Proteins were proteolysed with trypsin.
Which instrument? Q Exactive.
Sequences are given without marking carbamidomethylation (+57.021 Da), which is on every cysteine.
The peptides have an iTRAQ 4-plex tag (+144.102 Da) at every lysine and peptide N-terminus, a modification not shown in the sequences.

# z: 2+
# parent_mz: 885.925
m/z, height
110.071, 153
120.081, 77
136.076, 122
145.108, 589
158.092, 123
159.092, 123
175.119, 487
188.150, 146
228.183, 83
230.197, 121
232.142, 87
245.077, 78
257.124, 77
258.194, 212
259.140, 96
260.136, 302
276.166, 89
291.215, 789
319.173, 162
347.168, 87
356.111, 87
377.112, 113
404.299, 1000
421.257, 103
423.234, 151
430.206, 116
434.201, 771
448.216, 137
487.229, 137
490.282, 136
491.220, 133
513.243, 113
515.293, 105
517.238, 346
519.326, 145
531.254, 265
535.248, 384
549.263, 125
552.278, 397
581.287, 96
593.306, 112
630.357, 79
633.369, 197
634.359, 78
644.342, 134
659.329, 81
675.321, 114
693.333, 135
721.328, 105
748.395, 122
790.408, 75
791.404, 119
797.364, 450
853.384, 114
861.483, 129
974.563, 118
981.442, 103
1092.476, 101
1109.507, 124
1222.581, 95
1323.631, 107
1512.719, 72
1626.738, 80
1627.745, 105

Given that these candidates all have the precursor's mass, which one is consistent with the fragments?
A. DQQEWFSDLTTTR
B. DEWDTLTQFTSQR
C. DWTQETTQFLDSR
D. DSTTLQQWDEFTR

(D)
The number of matched b and y ions is 3 for A, 2 for B, 3 for C and 15 for D.

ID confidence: very high, 99%
Annotation: 175.12: y1, 276.17: y2, 423.23: y3, 552.28: y4, 853.38: y6, 981.44: y7, 491.22: y7++, 1109.51: y8, 1222.58: y9, 1323.63: y10, 260.14: b1, 347.17: b2, 448.22: b3, 549.26: b4, 790.41: b6, 158.09: y1-NH3, 259.14: y2-NH3, 535.25: y4-NH3, 1092.48: y8-NH3, 430.21: b3-H2O, 531.25: b4-H2O, 644.34: b5-H2O, 232.14: a1, 319.17: a2, 120.08: imm(F), 159.09: imm(W), 145.11: intact tag